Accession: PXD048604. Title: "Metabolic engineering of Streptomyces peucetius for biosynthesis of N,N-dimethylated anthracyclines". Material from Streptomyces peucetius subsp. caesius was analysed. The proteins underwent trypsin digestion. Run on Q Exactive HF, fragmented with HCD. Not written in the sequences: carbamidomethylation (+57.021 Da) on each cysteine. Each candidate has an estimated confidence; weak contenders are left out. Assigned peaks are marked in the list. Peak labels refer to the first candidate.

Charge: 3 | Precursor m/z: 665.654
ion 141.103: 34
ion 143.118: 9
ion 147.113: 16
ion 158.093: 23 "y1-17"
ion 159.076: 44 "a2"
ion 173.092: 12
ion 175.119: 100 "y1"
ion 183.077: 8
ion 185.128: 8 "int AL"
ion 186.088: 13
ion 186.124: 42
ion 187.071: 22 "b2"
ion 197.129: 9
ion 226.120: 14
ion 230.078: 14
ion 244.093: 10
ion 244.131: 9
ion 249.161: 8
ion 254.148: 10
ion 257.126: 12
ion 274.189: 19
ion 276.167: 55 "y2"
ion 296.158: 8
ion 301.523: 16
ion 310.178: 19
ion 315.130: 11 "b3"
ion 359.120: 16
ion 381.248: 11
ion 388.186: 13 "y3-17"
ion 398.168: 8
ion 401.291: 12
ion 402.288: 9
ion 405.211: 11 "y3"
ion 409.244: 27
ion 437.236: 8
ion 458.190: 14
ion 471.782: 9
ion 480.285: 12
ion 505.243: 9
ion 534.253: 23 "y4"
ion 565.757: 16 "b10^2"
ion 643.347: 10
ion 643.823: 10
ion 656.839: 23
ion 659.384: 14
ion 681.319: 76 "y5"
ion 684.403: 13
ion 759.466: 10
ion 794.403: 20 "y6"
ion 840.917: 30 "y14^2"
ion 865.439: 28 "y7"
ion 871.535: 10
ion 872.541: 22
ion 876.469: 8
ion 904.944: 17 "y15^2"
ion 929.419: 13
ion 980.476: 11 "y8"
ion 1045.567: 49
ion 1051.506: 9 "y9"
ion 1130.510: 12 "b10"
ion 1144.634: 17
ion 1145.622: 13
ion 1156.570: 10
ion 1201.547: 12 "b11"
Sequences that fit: {"DAQSKREEADALFEETR": "99%"}
Matched intensity: 46%; Bond coverage: 11 of 16; Protein's organism: Streptomyces peucetius; Neutral mass: 1993.940 Da; Order not fixed by the main ion series: D1-A2, S4-E8